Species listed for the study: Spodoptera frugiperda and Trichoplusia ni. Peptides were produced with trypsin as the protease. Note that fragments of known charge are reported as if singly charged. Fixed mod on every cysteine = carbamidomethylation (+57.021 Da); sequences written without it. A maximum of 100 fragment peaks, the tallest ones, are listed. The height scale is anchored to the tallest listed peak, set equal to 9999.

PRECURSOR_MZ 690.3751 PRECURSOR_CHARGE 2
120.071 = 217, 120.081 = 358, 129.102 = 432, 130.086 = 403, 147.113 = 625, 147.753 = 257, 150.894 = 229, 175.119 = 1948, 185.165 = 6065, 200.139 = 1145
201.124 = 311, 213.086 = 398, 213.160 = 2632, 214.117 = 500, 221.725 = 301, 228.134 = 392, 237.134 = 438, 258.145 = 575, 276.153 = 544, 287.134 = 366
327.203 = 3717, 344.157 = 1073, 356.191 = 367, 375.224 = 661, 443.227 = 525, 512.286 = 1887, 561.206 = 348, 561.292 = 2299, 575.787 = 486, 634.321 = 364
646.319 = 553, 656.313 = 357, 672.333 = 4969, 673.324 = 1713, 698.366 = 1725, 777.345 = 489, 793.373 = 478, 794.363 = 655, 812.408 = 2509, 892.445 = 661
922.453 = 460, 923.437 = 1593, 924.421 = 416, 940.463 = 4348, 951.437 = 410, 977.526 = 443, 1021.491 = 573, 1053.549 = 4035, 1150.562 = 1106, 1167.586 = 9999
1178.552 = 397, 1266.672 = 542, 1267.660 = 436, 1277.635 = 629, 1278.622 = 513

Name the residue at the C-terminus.
Lysine (K).

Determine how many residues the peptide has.
11 residues in total.

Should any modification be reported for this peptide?
No, none.

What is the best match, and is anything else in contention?
IVNLQNWHVEK 99%

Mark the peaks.
y1 at 147.113; y2 at 276.153; y3 at 375.224; y4 at 512.286; y5 at 698.366; y6 at 812.408; y7 at 940.463; y8 at 1053.549; y9 at 1167.586; y10 at 1266.672; b2 at 213.160; b3 at 327.203; y1-H2O at 129.102; y1-NH3 at 130.086; y2-H2O at 258.145; y7-H2O at 922.453; y7-NH3 at 923.437; y9-NH3 at 1150.562; y9-NH3++ at 575.787; a2 at 185.165; NL-CO internal at 200.139; VN internal at 214.117; NL internal at 228.134; HV internal at 237.134; NLQ internal at 356.191

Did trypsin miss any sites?
Zero.

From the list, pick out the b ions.
b2 and b3.